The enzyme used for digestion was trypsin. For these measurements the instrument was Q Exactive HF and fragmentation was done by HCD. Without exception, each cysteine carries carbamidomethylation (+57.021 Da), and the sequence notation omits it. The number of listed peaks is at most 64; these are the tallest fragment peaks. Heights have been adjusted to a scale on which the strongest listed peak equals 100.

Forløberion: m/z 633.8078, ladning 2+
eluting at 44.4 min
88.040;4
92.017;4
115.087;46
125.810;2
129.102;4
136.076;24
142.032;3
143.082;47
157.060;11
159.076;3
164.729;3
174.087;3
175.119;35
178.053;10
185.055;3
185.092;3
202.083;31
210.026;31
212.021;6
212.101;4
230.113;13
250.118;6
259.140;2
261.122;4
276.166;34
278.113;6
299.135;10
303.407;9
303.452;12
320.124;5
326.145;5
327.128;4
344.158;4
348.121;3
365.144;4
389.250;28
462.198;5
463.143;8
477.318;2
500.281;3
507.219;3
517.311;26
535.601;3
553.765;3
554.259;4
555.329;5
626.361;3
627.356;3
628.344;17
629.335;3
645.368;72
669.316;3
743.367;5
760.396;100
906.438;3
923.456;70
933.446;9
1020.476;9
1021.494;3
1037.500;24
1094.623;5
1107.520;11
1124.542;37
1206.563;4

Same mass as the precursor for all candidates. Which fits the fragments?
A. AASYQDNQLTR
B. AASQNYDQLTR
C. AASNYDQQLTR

C, which is AASNYDQQLTR.

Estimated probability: 0.99
Explained peaks:
175.119 → y1+
276.166 → y2+
389.250 → y3+
517.311 → y4+
645.368 → y5+
760.396 → y6+
923.456 → y7+
1037.500 → y8+
1124.542 → y9+
143.082 → b2+
230.113 → b3+
344.158 → b4+
507.219 → b5+
259.140 → y2-NH3+
500.281 → y4-NH3+
627.356 → y5-H2O+
628.344 → y5-NH3+
743.367 → y6-NH3+
906.438 → y7-NH3+
1020.476 → y8-NH3+
1107.520 → y9-NH3+
553.765 → y9-H2O++
554.259 → y9-NH3++
212.101 → b3-H2O+
326.145 → b4-H2O+
327.128 → b4-NH3+
115.087 → a2+
159.076 → int(AS)
174.087 → int(SN-CO)
202.083 → int(SN)
250.118 → int(NY-CO)
278.113 → int(NY)
365.144 → int(SNY)
88.040 → imm(D)
136.076 → imm(Y)